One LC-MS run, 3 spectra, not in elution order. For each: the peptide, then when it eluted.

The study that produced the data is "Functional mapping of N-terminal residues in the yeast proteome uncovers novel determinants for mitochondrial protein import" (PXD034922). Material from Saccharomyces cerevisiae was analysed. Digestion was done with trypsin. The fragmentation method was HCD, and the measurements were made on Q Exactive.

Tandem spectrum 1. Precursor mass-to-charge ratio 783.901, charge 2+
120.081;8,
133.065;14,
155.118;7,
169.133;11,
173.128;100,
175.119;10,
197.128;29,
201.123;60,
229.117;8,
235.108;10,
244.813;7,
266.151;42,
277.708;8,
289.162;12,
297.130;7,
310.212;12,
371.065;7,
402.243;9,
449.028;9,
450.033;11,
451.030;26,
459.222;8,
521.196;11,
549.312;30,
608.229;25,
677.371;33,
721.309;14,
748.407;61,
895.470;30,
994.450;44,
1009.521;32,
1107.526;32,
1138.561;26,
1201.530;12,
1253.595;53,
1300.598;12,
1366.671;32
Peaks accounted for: 175.119: y1 +R, 289.162: y2 +N, 402.243: y3 +L, 549.312: y4 +F, 677.371: y5 +Q, 748.407: y6 +A, 895.470: y7 +F, 1009.521: y8 +N, 1138.561: y9 +E, 1253.595: y10 +D, 1366.671: y11 +L, 201.123: b2 +SI, 173.128: a2, 229.117: internal-LD, 120.081: F immonium
Peptide candidates:
1) SILDENFAQFLNR (99%)
RT (min): 73.3

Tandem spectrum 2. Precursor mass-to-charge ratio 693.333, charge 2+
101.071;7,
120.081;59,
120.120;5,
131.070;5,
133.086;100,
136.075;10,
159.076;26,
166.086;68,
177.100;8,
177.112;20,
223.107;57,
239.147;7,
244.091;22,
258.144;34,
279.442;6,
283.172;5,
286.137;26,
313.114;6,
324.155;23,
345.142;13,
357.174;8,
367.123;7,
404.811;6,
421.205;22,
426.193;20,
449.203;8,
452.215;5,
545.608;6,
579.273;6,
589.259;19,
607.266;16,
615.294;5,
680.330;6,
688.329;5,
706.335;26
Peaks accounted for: 166.086: y1 +F, 223.107: y2 +G, 324.155: y3 +T, 452.215: y4 +Q, 680.330: y6 +ID, 286.137: b3 +N[+0.9840]GI, 449.203: b4 +Y, 607.266: b6 +SA, 706.335: b7 +V, 589.259: b6-H2O, 688.329: b7-H2O, 258.144: a3, 421.205: a4, 579.273: a6, 159.076: internal-SA, 244.091: internal-DQ, 345.142: internal-DQT, 357.174: internal-IDQ, 101.071: Q immonium, 120.081: F immonium, 136.075: Y immonium
Peptide candidates:
1) N[+0.9840]GIYSAVIDQTGF (98%)
RT (min): 91.0

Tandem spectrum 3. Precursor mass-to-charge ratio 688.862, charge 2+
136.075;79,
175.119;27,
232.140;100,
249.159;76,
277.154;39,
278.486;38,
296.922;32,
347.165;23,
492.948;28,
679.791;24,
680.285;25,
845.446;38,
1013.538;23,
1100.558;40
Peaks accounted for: 175.119: y1 +R, 232.140: y2 +G, 347.165: y3 +N[+0.9840], 845.446: y8, 1013.538: y10 +PA, 1100.558: y11 +S, 277.154: b2 +YI, 249.159: a2, 136.075: Y immonium
Peptide candidates:
1) YISPAANSLIN[+0.9840]GR (99%)
RT (min): 44.9